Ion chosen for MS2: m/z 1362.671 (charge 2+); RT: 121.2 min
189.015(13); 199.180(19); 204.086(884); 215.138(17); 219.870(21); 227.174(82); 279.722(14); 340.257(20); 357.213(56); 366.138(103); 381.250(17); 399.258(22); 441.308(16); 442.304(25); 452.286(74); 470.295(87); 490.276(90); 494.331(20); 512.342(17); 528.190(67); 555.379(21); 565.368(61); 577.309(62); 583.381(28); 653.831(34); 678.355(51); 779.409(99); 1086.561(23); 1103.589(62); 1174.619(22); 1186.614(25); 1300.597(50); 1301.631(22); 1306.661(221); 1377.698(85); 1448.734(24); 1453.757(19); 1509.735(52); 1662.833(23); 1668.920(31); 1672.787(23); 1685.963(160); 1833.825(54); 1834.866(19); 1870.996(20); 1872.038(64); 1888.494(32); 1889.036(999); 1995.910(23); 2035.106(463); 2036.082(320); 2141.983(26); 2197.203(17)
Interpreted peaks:
  490.28 y4
  577.31 y5 +S
  678.36 y6 +T
  779.41 y7 +T
  1103.59 y10 +PNL
  1174.62 y11 +A
  227.17 b2 +LL
  340.26 b3 +L
  441.31 b4 +T
  512.34 b5 +A
  583.38 b6 +A
  1086.56 y10-17
  494.33 b5-18
  565.37 b6-18
  199.18 a2
  204.09 oxonium HexNAc
  366.14 oxonium HexHexNAc
  528.19 oxonium Hex2HexNAc
  1685.96 Y0
  1889.04 Y1
  2035.11 Y1+Fuc
  215.14 int(LT)
  357.21 int(LTAA)
  399.26 int(LLTA)
Rank 1: LLLTAAPN(+1038.38)LTTSPAFR (0.90)
Mods: an N-glycan of composition HexNAc2Hex3Fuc1 on N8 | Chemical formula: C117H194N22O51 | Calculated mass: 2723.3263 Da | Matched intensity: 70% | Cleavages seen: 9 of 15 | Protein: Alpha-N-acetylglucosaminidase (Naglu, O88325) | Position in protein: 540-555

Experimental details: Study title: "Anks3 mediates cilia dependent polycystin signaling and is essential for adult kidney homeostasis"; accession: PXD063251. The sample material stems from Mus musculus. For digestion, trypsin was used. Tandem mass spectra were obtained on Q Exactive Plus.